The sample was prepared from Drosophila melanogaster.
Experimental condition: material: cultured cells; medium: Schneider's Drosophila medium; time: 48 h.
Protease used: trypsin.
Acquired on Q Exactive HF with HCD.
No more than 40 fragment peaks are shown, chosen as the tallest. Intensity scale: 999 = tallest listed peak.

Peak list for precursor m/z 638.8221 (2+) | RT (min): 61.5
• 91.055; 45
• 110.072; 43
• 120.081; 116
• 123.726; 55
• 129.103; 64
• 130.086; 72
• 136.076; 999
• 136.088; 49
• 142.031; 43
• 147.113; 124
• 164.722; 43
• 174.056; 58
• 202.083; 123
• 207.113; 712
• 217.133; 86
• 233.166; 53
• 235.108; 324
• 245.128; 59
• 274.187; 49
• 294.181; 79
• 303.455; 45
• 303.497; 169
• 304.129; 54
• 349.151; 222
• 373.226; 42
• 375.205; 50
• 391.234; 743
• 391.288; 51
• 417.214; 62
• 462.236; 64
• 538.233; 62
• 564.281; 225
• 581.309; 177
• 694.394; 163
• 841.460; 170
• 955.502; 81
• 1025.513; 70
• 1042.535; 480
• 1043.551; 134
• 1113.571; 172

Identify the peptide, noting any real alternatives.
* YASNFLW(kyn)PFK, probability 0.90

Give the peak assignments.
| m/z | ion |
|---|---|
| 120.081 | immonium F |
| 129.103 | y1-H2O |
| 130.086 | y1-NH3 |
| 136.076 | immonium Y |
| 147.113 | y1 |
| 202.083 | int SN |
| 207.113 | a2 |
| 217.133 | int PF-CO |
| 235.108 | b2 |
| 245.128 | int PF |
| 294.181 | y2 |
| 304.129 | b3-H2O |
| 349.151 | int SNF |
| 373.226 | y3-H2O |
| 375.205 | int NFL |
| 391.234 | y3 |
| 462.236 | int SNFL |
| 564.281 | y4-NH3 |
| 581.309 | y4 |
| 694.394 | y5 |
| 841.460 | y6 |
| 955.502 | y7 |
| 1025.513 | y8-NH3 |
| 1042.535 | y8 |
| 1113.571 | y9 |

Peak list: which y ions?
y1, y2, y3, y4, y5, y6, y7, y8 and y9.